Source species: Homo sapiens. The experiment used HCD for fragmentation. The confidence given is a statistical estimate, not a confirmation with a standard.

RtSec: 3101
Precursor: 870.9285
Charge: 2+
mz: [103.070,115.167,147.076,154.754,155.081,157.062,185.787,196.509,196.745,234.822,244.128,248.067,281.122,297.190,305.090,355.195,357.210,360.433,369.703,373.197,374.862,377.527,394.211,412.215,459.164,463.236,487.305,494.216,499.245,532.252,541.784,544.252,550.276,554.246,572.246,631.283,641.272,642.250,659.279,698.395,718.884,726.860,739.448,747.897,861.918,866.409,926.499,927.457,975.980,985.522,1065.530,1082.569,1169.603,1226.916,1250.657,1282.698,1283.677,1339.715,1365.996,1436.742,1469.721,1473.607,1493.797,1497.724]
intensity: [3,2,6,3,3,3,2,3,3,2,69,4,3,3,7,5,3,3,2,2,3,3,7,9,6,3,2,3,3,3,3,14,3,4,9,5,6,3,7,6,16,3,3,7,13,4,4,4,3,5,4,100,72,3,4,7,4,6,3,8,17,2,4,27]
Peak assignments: 147.076 = y1 | 244.128 = y2 | 357.210 = y3 | 698.395 = y6 | 985.522 = y9 | 1082.569 = y10 | 541.784 = y10++ | 1169.603 = y11 | 1282.698 = y12 | 1339.715 = y13 | 718.884 = y14++ | 1493.797 = y15 | 248.067 = b2 | 305.090 = b3 | 459.164 = b5 | 572.246 = b6 | 659.279 = b7 | 1497.724 = b15 | 641.272 = b7-H2O | 544.252 = a6 | 631.283 = a7 | 1469.721 = a15 | 861.918 = precursor-H2O++ | 155.081 = internal-GP | 355.195 = internal-PGLS
Top candidate: C(+57.02)SGPGLSPGMVRANLPQ
Estimated probability: 99%
Mods: carbamidomethylation on C1
Bonds covered: 11 of 16
Residues whose order the peaks leave open: C1-S2, G9-V11, R12-N14